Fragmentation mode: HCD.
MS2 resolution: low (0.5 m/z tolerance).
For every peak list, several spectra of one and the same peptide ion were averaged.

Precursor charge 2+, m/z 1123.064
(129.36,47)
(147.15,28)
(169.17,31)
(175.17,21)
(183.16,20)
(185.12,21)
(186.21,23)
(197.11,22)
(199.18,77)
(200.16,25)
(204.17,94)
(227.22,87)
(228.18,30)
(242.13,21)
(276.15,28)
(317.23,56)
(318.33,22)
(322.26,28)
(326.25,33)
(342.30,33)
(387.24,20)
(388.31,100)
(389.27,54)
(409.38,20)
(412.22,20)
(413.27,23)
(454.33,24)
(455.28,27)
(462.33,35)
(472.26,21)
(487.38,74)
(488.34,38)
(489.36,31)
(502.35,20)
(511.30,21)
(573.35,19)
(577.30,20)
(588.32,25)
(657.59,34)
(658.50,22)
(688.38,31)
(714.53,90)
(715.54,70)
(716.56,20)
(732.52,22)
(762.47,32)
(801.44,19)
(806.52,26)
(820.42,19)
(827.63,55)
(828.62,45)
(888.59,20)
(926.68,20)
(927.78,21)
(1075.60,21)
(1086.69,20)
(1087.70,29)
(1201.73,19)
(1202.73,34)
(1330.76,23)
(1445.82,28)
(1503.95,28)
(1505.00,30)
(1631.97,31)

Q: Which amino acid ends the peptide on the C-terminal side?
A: Lysine, K.

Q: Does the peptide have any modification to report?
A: Yes, the peptide is modified: carbamidomethylation on C5 and carbamidomethylation on C11.

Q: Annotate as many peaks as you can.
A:
388.31: y4+
204.17: y2+
714.53: y8+
227.22: b2+
199.18: a2+
487.38: y5+
317.23: y3+
827.63: y9+
657.59: y7+
322.26: b3-H2O+
147.15: y1+
455.28: b4+
186.21: y2-H2O+
1086.69: y11+
926.68: y10+
1201.73: y12+
801.44: b7+

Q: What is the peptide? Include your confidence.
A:
  LLIDC[+57.0215]GEDQDC[+57.0215]VLGGIVALGK (99%)

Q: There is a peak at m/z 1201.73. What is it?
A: At m/z 1201.73: y12+, corresponding to the last 12 residues (DCVLGGIVALGK), charge 1+.

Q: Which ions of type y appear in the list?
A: y1, y2, y3, y4, y5, y7, y8, y9, y10, y11 and y12.

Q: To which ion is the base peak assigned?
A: m/z 388.31 corresponds to y4+, i.e. the last 4 residues (ALGK), charge 1+.